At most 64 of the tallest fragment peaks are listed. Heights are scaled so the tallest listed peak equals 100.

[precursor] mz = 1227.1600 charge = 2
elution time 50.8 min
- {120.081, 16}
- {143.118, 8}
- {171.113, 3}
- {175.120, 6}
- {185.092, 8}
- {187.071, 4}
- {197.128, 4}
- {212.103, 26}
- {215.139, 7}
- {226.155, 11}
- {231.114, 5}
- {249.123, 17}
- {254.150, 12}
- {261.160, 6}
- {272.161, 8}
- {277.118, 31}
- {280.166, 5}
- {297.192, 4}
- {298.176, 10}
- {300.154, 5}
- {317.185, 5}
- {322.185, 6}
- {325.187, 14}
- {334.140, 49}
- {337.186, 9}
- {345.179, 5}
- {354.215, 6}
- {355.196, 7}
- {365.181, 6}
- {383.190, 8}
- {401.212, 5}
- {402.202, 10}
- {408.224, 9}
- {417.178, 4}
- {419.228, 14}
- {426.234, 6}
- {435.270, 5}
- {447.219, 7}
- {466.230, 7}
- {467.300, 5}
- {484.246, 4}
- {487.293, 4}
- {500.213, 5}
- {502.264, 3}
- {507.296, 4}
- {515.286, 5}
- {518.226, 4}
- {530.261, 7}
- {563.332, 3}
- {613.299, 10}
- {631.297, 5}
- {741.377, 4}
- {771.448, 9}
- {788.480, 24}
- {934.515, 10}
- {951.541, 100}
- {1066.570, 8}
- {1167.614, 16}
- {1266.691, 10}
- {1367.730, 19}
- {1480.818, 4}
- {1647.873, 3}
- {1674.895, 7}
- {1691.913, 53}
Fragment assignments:
120.081,imm(F)
143.118,int GI-28
171.113,int GI
175.120,y1
187.071,int EG
197.128,int IT-18
212.103,int PN
215.139,int IT
226.155,int PK
249.123,a2
254.150,int GIT-18
261.160,int IF
272.161,int GIT
277.118,b2
300.154,int EGI
322.185,y2
325.187,int LPN
334.140,b3
354.215,int PKQ
419.228,a4
426.234,int TLPN
435.270,y3
447.219,b4
467.300,int PKQI
530.261,b5-18
563.332,y4
771.448,y6-17
788.480,y6
934.515,y7-17
951.541,y7
1066.570,y8
1167.614,y9
1266.691,y10
1367.730,y11
1480.818,y12
1674.895,y14-17
1691.913,y14
First choice: FEGITTLPNITVTDYPKQIFR
Estimated confidence: very high, 99%
PTMs: none
Elemental formula: C114H177N27O33
Share of listed intensity explained: 77%
Backbone bonds with an ion: 15 of 20
Measured neutral mass: 2452.305 Da

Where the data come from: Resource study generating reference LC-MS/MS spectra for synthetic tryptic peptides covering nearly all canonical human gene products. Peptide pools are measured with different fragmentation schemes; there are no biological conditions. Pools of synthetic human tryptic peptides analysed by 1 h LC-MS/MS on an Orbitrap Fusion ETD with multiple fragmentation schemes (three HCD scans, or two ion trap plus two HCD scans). Experimental condition: run type: standard. The fragments were produced by HCD. The peptides are synthetic standards.